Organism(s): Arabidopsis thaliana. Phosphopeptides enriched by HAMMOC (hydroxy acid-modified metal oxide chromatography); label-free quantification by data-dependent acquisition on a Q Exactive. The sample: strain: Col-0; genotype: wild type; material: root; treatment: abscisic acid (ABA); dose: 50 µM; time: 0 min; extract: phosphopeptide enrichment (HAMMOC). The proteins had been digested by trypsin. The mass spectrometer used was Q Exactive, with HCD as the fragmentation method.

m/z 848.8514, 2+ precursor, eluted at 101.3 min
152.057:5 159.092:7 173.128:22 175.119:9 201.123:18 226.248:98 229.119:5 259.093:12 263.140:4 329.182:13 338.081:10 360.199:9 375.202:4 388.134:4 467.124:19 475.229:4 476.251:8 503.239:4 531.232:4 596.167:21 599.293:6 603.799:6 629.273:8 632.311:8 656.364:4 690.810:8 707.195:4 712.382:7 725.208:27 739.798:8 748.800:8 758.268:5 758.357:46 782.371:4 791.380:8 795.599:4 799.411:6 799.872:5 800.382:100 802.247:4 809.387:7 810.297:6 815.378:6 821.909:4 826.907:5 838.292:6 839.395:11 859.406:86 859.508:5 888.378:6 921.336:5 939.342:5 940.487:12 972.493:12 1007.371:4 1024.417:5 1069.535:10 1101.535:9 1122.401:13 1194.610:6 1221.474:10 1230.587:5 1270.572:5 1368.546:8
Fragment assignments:
859.406 y7
758.357 y6
725.208 b5
596.167 b4
467.124 b3
972.493 y8
338.081 b2
360.199 y3
1101.535 y9
175.119 y1
159.092 imm. W
838.292 b6
810.297 a6
939.342 b7
1230.587 y10
921.336 b7-H2O
475.229 y4
388.134 internal EEE
707.195 b5-H2O
Likeliest peptide: C[Trioxidation]WEEEITPWDQGR (fairly high)
Matched intensity: 36%
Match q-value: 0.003
Precursor neutral mass: 1695.688 Da
Order not shown by the fragments: C1-W2, P8-W9, Q11-G12